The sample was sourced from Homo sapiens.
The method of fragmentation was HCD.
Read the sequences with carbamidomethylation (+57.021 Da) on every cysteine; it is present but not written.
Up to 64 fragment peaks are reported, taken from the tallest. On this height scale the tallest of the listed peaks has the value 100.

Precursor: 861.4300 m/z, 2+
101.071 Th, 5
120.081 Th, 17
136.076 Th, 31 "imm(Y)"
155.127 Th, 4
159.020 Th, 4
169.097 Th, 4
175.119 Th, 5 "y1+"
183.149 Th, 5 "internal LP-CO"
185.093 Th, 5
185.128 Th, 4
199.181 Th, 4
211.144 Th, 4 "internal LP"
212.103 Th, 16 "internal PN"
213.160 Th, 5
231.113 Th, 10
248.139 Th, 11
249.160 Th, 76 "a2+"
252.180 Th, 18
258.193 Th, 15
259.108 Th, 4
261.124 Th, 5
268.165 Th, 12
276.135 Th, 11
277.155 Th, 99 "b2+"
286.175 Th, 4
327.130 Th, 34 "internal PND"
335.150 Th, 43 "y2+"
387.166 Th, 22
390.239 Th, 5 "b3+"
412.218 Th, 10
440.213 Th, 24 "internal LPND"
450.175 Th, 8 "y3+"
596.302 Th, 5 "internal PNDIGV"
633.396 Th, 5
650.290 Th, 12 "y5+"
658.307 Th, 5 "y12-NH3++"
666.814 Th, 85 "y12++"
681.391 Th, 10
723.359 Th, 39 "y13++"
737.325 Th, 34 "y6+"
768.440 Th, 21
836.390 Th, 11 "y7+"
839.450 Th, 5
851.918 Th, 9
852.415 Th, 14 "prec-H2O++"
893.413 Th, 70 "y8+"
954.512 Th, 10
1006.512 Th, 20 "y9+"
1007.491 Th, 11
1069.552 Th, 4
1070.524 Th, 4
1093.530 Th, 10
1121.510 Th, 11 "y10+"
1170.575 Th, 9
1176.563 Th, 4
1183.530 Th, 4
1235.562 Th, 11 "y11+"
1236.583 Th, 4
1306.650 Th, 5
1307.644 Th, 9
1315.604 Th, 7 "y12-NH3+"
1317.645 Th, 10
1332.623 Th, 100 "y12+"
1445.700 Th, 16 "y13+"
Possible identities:
1. YILPNDIGVSSLDCR [0.99]
PTMs: only the fixed ones
Formula: C74H120N20O25S
Calculated mass: 1720.8454 Da
Precursor error: +0.0 ppm
Matched intensity: 72%
Bond coverage: 12 of 14
Protein: Dipeptidyl peptidase 3 (DPP3, Q9NY33)
Residues: 6-20
Taxon: Homo sapiens
Precursor neutral mass: 1720.845 Da